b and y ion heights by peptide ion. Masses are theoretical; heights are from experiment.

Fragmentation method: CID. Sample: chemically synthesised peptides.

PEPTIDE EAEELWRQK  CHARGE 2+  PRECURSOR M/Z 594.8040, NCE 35
201.087 5 b2
275.171 5 y2
309.180 2 y4^2+
330.130 8 b3
365.722 12 y5^2+
430.243 19 y6^2+
431.272 60 y3
457.722 1 b7^2+
459.172 8 b4
494.764 39 y7^2+
521.751 5 b8^2+
530.283 88 y8^2+
572.256 17 b5
617.352 100 y4
730.436 63 y5
758.336 5 b6
859.478 36 y6
914.437 19 b7
988.521 16 y7
1042.495 23 b8
1059.558 2 y8

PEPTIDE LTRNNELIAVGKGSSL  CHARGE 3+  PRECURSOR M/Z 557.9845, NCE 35
186.124 1 b3^2+
215.139 1 b2
219.134 4 y2
243.145 1 b4^2+
246.145 1 y5^2+
274.656 1 y6^2+
300.167 1 b5^2+
306.166 1 y3
324.190 4 y7^2+
359.708 9 y8^2+
363.187 3 y4
364.688 3 b6^2+
371.240 1 b3
416.250 14 y9^2+
421.230 25 b7^2+
472.792 3 y10^2+
477.772 51 b8^2+
485.283 1 b4
491.282 11 y5
513.291 54 b9^2+
537.314 3 y11^2+
548.304 100 y6
562.825 9 b10^2+
591.336 8 b11^2+
594.335 1 y12^2+
599.326 1 b5
647.372 56 y7
651.357 1 y13^2+
655.383 10 b12^2+
683.894 2 b13^2+
718.409 76 y8
727.410 29 b14^2+
728.369 12 b6
729.407 4 y14^2+
770.926 38 b15^2+
779.931 1 y15^2+
831.493 16 y9
841.453 26 b7
944.578 1 y10
954.537 9 b8
1025.574 6 b9
1073.620 1 y11
1124.642 1 b10
1181.664 1 b11
1187.663 1 y12

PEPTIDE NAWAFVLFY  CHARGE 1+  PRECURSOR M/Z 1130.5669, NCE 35
329.150 1 y2
372.167 1 b3
442.234 1 y3
443.204 2 b4
541.302 1 y4
590.272 6 b5
688.370 5 y5
689.341 16 b6
759.408 2 y6
802.425 21 b7
945.487 2 y7
949.493 100 b8
1016.524 1 y8

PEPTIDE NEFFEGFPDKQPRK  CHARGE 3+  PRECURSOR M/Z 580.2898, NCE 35
244.093 11 b2
303.214 1 y2
328.714 4 y5^2+
386.227 1 y6^2+
391.161 12 b3
400.267 1 y3
434.754 5 y7^2+
508.288 3 y8^2+
528.325 2 y4
536.799 19 y9^2+
538.230 3 b4
601.320 17 y10^2+
606.272 1 b10^2+
656.420 6 y5
667.272 2 b5
670.301 1 b11^2+
674.854 41 y11^2+
718.828 1 b12^2+
724.294 1 b6
748.388 100 y12^2+
771.447 1 y6
796.878 1 b13^2+
812.910 3 y13^2+
868.500 1 y7
871.362 1 b7
968.415 1 b8
1015.568 1 y8
1072.590 1 y9
1083.442 1 b9
1201.632 1 y10

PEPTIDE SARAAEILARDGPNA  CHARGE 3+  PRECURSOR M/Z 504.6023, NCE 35
158.092 1 b3^2+
159.076 1 b2
204.098 1 y2
229.130 1 b5^2+
293.651 1 b6^2+
301.151 19 y3
315.154 2 y6^2+
315.178 2 b3
350.193 21 b7^2+
350.672 21 y7^2+
358.172 4 y4
386.215 2 b4
406.735 62 b8^2+
407.214 62 y8^2+
442.253 22 b9^2+
457.252 2 b5
463.756 4 y9^2+
473.199 15 y5
520.304 39 b10^2+
528.278 1 y10^2+
577.817 6 b11^2+
586.294 8 b6
599.315 1 y12^2+
606.328 57 b12^2+
629.300 12 y6
654.855 4 b13^2+
677.365 3 y13^2+
699.378 26 b7
700.337 36 y7
711.876 100 b14^2+
712.884 57 y14^2+
812.462 4 b8
813.421 6 y8
883.500 1 b9
926.505 1 y9

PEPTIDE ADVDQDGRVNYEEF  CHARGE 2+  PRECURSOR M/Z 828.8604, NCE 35
286.140 1 b3
295.129 5 y2
401.167 3 b4
424.171 6 y3
429.191 1 b8^2+
507.238 1 y8^2+
529.225 3 b5
587.235 7 y4
617.278 8 b11^2+
628.781 1 y10^2+
644.252 5 b6
681.800 20 b12^2+
686.294 1 y11^2+
701.274 9 b7
701.278 9 y5
735.828 3 y12^2+
746.321 100 b13^2+
793.342 5 y13^2+
800.346 7 y6
857.375 17 b8
956.443 30 b9
956.447 30 y7
1013.469 7 y8
1070.486 25 b10
1128.496 5 y9
1233.549 34 b11
1256.554 3 y10
1362.592 33 b12
1371.581 2 y11
1470.650 1 y12
1491.635 1 b13

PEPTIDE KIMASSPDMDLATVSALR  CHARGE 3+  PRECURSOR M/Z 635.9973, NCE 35
175.119 1 y1
180.124 1 y3^2+
187.117 1 b3^2+
242.186 4 b2
266.152 3 b5^2+
273.174 2 y5^2+
288.203 23 y2
358.194 3 b7^2+
359.216 39 y7^2+
359.240 39 y3
373.227 7 b3
415.707 4 b8^2+
415.758 4 y8^2+
444.264 16 b4
446.272 77 y4
473.272 9 y9^2+
481.228 9 b9^2+
531.296 59 b5
538.792 34 y10^2+
545.341 53 y5
595.283 79 b11^2+
596.306 26 y11^2+
618.328 100 b6
646.388 65 y6
681.326 29 b13^2+
688.348 25 y13^2+
715.381 21 b7
717.425 61 y7
730.860 70 b14^2+
731.864 55 y14^2+
767.383 22 y15^2+
774.376 65 b15^2+
809.894 29 b16^2+
830.408 23 b8
830.509 23 y8
866.436 22 b17^2+
889.445 45 y17^2+
945.536 5 y9
961.448 8 b9
1076.475 17 b10
1076.577 17 y10
1189.559 3 b11
1191.604 2 y11
1260.596 4 b12
1361.644 1 b13
1375.689 1 y13

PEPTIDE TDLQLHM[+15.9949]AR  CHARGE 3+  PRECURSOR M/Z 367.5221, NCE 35
175.119 1 y1
197.099 1 y3^2+
217.082 12 b2
246.156 1 y2
265.629 1 y4^2+
322.171 9 y5^2+
330.166 2 b3
354.687 1 b6^2+
386.200 6 y6^2+
393.191 1 y3
428.205 1 b7^2+
442.742 100 y7^2+
458.225 1 b4
463.724 1 b8^2+
500.256 32 y8^2+
530.250 2 y4
571.309 1 b5
643.334 2 y5
771.393 1 y6

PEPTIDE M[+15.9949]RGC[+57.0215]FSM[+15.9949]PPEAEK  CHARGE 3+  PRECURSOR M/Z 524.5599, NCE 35
147.113 1 y1
152.576 1 b2^2+
181.086 1 b3^2+
238.621 1 y4^2+
261.102 1 b4^2+
276.155 1 y2
287.148 1 y5^2+
304.144 1 b2
334.636 2 b5^2+
335.674 32 y6^2+
347.193 1 y3
361.165 1 b3
378.152 9 b6^2+
409.192 11 y7^2+
451.669 82 b7^2+
452.708 17 y8^2+
476.235 2 y4
500.196 4 b8^2+
521.196 1 b4
573.288 4 y5
606.257 1 y10^2+
613.244 7 b10^2+
634.768 1 y11^2+
648.762 1 b11^2+
668.264 7 b5
670.341 100 y6
713.283 4 b12^2+
755.296 7 b6
817.376 8 y7
902.332 12 b7
904.408 4 y8
1051.476 1 y9